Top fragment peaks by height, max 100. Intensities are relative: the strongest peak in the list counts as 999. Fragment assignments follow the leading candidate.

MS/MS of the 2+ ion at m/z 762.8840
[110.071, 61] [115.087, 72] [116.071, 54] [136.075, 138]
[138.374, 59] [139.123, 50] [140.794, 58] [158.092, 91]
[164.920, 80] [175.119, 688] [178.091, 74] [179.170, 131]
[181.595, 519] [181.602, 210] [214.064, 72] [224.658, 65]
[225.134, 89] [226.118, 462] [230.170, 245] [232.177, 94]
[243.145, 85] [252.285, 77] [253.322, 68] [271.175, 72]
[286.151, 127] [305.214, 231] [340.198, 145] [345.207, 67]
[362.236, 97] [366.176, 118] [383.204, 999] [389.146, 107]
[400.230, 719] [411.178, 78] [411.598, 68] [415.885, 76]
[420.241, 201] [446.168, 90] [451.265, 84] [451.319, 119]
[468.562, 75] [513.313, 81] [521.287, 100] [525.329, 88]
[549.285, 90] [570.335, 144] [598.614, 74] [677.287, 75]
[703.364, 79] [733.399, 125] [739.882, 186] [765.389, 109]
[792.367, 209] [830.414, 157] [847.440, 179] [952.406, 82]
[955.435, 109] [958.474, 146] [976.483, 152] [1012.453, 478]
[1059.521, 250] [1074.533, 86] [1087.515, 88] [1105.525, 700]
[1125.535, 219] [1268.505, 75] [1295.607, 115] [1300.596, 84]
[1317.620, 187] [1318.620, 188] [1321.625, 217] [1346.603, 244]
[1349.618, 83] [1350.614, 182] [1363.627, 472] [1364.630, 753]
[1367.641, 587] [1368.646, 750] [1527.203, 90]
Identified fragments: y1+ 175.119, y3+ 400.230, y4+ 513.313, y5+ 570.335, y6+ 733.399, y7+ 847.440, y8+ 976.483, y9+ 1105.525, b1+ 420.241, b2+ 549.285, b4+ 792.367, b5+ 955.435, b6+ 1012.453, b7+ 1125.535, y1-NH3+ 158.092, y2-NH3+ 286.151, y3-NH3+ 383.204, y7-NH3+ 830.414, y8-H2O+ 958.474, y9-H2O+ 1087.515, a2+ 521.287, int. PQ 226.118, imm. Y 136.075, intact tag 305.214
Hits:
  [TMTpro]-DET[Formyl]NYGIPQR, good
PTMs: a TMTpro tag on the N-terminus and formylation on T3
Precursor mass error: -0.4 ppm
Matched intensity: 44%
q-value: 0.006
Protein: Small ribosomal subunit protein RACK1 (Rack1, P68040)
Residues: 48-57
Neutral mass: 1523.753 Da
Stretches of unproven order: P8-Q9

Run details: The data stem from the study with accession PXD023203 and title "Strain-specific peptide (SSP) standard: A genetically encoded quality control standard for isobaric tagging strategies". In terms of species, the sample is from Mus musculus. Enzyme used for proteolysis: trypsin. Acquired on Orbitrap Eclipse with HCD.